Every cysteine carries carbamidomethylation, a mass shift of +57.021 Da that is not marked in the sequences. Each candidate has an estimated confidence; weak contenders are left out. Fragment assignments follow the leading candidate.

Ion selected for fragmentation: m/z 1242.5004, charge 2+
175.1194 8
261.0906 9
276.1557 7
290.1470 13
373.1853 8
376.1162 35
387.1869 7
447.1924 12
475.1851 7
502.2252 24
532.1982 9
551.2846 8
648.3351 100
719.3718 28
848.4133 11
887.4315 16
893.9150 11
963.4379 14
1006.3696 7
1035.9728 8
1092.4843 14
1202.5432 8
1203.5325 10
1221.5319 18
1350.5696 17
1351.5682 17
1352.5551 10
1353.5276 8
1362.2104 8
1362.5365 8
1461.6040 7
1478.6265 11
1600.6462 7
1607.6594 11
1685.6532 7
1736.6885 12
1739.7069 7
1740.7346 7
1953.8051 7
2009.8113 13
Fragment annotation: 276.1557 -> y2, 551.2846 -> y4, 648.3351 -> y5, 719.3718 -> y6, 848.4133 -> y7, 963.4379 -> y8, 1092.4843 -> y9, 1221.5319 -> y10, 1350.5696 -> y11, 1478.6265 -> y12, 1607.6594 -> y13, 2009.8113 -> y17, 261.0906 -> b2, 376.1162 -> b3, 475.1851 -> b4, 1006.3696 -> b9, 387.1869 -> y3-NH3, 1461.6040 -> y12-NH3, 447.1924 -> a4, 373.1853 -> int. PFQ, 1351.5682 -> y11 M+1
Likeliest peptide: MEDVGSEEEQEEEDEAPFQEK
Confidence: very strong, 99%
Chemical formula: C101H150N24O47S
Monoisotopic mass: 2482.9806 Da
Error: +2.3 ppm
Matched intensity: 66%
Protein match: Nuclear ubiquitous casein and cyclin-dependent kinase substrate 1 (NUCKS1, Q9H1E3)
Organism: Homo sapiens
Observed mass: 2482.986 Da
Residues the ladder does not order: M1-E2, G5-E8, F18-Q19, E20-K21

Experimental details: This one is from Homo sapiens. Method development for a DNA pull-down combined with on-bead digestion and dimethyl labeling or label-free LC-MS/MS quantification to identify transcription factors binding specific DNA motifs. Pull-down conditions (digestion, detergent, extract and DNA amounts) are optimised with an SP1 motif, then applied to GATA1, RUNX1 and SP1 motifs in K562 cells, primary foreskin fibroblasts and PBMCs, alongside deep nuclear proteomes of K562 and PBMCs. Sample details: material: peripheral blood mononuclear cell nuclear extract; treatment: none (nuclear proteome); extract: nuclear extract, FASP digest; method: label-free, SAX fractionation; fraction: SAX pH 3. Peptide fragmentation: HCD.